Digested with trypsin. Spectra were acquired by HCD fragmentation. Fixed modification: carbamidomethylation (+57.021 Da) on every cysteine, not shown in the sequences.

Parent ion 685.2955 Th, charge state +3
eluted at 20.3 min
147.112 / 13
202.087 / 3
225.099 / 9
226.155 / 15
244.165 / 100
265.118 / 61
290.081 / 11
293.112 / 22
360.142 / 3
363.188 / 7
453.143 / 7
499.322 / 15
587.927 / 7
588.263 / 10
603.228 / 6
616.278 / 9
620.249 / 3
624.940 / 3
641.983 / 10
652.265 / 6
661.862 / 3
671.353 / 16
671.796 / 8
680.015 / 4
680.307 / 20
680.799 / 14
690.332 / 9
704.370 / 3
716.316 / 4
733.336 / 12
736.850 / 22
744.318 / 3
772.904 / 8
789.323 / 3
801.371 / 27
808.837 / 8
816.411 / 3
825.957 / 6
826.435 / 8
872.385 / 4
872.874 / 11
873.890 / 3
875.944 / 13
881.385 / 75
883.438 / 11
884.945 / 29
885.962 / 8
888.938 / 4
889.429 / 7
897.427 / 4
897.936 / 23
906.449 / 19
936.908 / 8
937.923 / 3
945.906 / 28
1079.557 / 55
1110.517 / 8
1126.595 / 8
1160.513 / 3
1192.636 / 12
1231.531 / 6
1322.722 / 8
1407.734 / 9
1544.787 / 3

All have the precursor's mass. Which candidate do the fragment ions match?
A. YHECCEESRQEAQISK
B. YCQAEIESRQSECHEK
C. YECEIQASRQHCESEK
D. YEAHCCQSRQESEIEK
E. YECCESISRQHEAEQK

YECEIQASRQHCESEK (C).

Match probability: 99%
Labelled peaks: 147.11 y1; 265.12 a2; 293.11 b2; 363.19 y3; 453.14 b3; 587.93 y14^3; 588.26 y14^3 isotope; 616.28 y10^2; 652.27 y5; 671.80 y11-NH3^2; 680.31 y11^2; 736.85 y12^2; 789.32 y6; 801.37 y13^2; 872.39 y14-H2O^2; 872.87 y14-NH3^2; 881.39 y14^2; 936.91 y15-H2O^2; 945.91 y15^2; 1160.51 y9